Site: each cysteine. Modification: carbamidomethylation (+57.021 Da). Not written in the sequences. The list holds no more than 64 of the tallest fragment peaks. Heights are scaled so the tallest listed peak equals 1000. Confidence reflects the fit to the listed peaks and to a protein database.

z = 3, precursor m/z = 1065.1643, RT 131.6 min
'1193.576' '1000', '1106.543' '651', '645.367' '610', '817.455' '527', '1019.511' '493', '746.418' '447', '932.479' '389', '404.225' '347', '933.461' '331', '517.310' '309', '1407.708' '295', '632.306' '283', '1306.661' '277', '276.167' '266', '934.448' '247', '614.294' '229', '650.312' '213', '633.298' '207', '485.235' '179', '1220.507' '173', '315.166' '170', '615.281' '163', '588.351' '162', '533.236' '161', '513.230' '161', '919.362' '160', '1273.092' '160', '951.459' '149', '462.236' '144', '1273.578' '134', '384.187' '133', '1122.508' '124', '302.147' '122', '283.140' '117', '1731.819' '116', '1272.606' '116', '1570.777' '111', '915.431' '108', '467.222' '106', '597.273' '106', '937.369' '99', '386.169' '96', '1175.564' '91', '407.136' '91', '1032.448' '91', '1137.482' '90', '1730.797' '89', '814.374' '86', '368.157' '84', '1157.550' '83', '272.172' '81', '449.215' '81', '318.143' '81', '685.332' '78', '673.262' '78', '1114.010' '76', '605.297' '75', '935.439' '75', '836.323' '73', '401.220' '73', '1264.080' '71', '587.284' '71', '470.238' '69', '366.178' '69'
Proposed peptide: VNTSTFPGFPANTECYTLSSSDATGALQTR
Probability correct: 99%
Next best: none
Calculated monoisotopic mass: 3192.4670 Da
Mass error: +1.3 ppm
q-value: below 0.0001
Organism: Leishmania tarentolae
Neutral mass: 3192.471 Da
Fragment annotation:
mz,ion
1193.576,y(12)+
1106.543,y(11)+
645.367,y(6)+
817.455,y(8)+
1019.511,y(10)+
746.418,y(7)+
932.479,y(9)+
404.225,y(3)+
517.310,y(4)+
1407.708,y(14)+
632.306,b(6)-H2O+
1306.661,y(13)+
276.167,y(2)+
650.312,b(6)+
485.235,b(5)-H2O+
315.166,b(3)+
588.351,y(5)+
513.230,internal PANTE
951.459,b(9)+
384.187,b(4)-H2O+
283.140,internal PAN
1570.777,y(15)+
1175.564,y(12)-H2O+
1730.797,y(16)+
449.215,internal FPGF
673.262,internal PANTEC
1264.080,y(24)-NH3++
470.238,internal PGFPA

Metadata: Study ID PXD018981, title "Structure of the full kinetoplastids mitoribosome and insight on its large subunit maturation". Species listed for the study: Leishmania tarentolae and Trypanosoma cruzi cruzi. Protein cleavage by trypsin. Acquisition details: instrument Q Exactive, fragmentation HCD.